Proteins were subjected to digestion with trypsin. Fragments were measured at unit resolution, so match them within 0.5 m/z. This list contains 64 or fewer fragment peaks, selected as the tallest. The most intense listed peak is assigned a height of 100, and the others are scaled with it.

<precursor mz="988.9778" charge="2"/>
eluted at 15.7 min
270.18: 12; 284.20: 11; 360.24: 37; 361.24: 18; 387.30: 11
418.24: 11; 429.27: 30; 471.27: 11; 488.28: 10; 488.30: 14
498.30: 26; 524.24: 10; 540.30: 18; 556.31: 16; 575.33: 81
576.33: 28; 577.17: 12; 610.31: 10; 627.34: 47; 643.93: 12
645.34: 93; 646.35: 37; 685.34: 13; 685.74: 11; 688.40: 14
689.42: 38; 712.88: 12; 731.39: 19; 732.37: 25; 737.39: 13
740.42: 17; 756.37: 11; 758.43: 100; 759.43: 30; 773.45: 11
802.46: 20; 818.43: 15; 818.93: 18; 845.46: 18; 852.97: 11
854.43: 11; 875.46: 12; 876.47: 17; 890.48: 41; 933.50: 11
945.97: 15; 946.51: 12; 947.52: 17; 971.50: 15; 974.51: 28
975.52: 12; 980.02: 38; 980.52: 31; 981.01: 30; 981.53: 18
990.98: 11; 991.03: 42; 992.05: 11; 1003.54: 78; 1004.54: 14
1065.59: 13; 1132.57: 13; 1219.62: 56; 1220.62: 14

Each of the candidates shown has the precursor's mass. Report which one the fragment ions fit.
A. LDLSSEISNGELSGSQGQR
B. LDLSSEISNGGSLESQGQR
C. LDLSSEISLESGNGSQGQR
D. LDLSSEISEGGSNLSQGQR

Option: D; peptide: LDLSSEISEGGSNLSQGQR.

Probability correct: 0.99
Fragment assignments:
- y3, 360.24
- b4, 429.27
- y4-NH3, 471.27
- y4, 488.30
- b5-H2O, 498.30
- y5, 575.33
- y5 iso1, 576.33
- y12++, 610.31
- b6-H2O, 627.34
- b6, 645.34
- b6 iso1, 646.35
- y6, 688.40
- y14++, 731.39
- b7-H2O, 740.42
- b7, 758.43
- b7 iso1, 759.43
- y7, 802.46
- y16++, 818.43
- b8, 845.46
- y9, 946.51
- b9, 974.51
- b9 iso1, 975.52
- precursor-H2O++, 980.02
- y10, 1003.54
- y10 iso1, 1004.54
- y11, 1132.57
- y12, 1219.62
- y12 iso1, 1220.62